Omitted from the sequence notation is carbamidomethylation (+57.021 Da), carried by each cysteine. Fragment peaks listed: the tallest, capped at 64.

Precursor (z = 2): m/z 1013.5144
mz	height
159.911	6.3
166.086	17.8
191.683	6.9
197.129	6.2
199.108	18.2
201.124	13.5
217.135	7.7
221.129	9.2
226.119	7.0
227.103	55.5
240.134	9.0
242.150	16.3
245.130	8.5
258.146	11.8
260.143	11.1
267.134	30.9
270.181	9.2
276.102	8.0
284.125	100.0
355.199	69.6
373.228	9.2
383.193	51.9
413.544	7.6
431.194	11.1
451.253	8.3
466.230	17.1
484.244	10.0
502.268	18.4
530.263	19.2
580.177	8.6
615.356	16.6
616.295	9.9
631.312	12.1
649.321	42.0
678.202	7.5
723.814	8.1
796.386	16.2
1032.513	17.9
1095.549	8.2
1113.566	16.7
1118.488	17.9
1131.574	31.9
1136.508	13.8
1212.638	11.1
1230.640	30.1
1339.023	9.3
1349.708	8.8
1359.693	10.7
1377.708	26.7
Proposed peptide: MKLIESNDTVVFPEGVTF 99%
Modifications: none
Elemental formula: C92H144N20O29S
Monoisotopic mass: 2025.0129 Da
Matched intensity: 56%
Backbone bonds with an ion: 9 of 17
Order not fixed by the main ion series: M1-K2, I4-E5, S6-T9, P13-V16
Peak annotations:
284.13	int(PEG)
383.19	int(PEGV)
649.32	y6
1131.57	b10
267.13	y2
1230.64	b11
1377.71	b12
1032.51	b9
166.09	y1
1113.57	b10-H2O
615.36	b5
796.39	y7
631.31	y6-H2O
258.15	int(GVT)
260.14	b2
1212.64	b11-H2O
431.19	int(FPEG)
1359.69	b12-H2O
484.24	int(PEGVT)
373.23	b3
240.13	int(GVT-H2O)
1349.71	a12

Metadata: Species sampled: Caenorhabditis elegans. Recorded for this sample: strain: syp-4::ha(ie29); gfp::cosa-1(meIs8); genotype: HA-tagged SYP-4, GFP-tagged COSA-1; material: meiotic nuclei from germline; time: young adult (48 hours after L1); medium: peptone-enriched nematode growth medium with E. coli OP50; treatment: bait: anti-HA antibody (SYP-4::HA); extract: anti-HA immunoprecipitation, in-gel digestion. Proteins were subjected to digestion with chymotrypsin.